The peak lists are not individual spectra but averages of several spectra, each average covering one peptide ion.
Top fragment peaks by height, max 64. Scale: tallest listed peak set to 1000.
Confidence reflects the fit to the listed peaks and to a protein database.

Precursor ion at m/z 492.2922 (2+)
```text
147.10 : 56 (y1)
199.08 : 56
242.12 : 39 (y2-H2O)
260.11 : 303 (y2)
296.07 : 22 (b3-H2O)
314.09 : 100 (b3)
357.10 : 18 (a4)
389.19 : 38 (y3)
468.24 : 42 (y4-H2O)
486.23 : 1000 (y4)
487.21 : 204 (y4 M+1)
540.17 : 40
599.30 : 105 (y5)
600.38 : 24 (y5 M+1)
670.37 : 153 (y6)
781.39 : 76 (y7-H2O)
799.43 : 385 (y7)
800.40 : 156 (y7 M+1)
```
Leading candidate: AIEAIPELK
Confidence: 0.99
Not ruled out: nothing close
Modified residues: none
Formula: C45H78N10O14
Calculated monoisotopic mass: 982.5699 Da
Intensity explained: 97%
Cleavages seen: 7 of 8
Order not shown by the fragments: A1-I2

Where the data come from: Sample source (organism): Zea mays. Fragmentation method: HCD. The fragment scans are low resolution (about ±0.5 m/z).